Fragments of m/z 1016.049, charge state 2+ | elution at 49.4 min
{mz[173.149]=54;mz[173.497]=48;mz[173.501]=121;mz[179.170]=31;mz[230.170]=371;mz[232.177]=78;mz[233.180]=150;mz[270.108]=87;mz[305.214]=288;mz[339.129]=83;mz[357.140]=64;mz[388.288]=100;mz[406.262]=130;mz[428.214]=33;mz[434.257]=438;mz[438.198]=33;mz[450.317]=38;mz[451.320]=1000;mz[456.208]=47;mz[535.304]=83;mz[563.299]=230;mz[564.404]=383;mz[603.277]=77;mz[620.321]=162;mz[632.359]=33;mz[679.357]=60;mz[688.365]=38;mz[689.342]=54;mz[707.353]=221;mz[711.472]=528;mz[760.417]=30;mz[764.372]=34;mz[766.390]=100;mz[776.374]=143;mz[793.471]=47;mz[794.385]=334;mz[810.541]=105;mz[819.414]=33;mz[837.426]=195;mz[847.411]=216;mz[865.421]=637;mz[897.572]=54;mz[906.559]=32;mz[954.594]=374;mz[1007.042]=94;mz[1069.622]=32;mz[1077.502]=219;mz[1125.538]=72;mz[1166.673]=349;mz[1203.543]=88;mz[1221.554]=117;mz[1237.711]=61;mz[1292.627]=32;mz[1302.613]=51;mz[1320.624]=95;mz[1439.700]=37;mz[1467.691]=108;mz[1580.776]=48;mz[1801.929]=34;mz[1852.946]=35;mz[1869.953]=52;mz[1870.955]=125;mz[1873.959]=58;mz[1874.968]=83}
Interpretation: [TMTpro]-EEGSSAPDGSVFIK[TMTpro] (confidence 0.99)
Mods: a TMTpro tag on the N-terminus and a TMTpro tag on K14
Intensity explained: 79%
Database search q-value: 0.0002
Neutral mass: 2030.083 Da
Residues the ladder does not order: none
Fragment annotation: 270.11: internal-PDG | 305.21: cleaved tag | 357.14: internal-PDGS | 406.26: a1 | 434.26: b1 | 451.32: y1 | 456.21: internal-PDGSV | 563.30: b2 | 564.40: y2 | 603.28: internal-PDGSVF | 620.32: b3 | 679.36: a4 | 689.34: b4-H2O | 707.35: b4 | 711.47: y3 | 766.39: a5 | 776.37: b5-H2O | 794.39: b5 | 810.54: y4 | 837.43: a6 | 847.41: b6-H2O | 865.42: b6 | 897.57: y5 | 954.59: y6 | 1007.04: precursor-H2O++ | 1069.62: y7 | 1077.50: b8 | 1166.67: y8 | 1203.54: b10-H2O | 1221.55: b10 | 1237.71: y9 | 1292.63: a11 | 1302.61: b11-H2O | 1320.62: b11 | 1439.70: a12 | 1467.69: b12 | 1580.78: b13

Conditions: Origin (species): Rattus norvegicus. Sample details: material: whole brain. Digestion: trypsin. For these measurements the instrument was Orbitrap Fusion and fragmentation was done by HCD.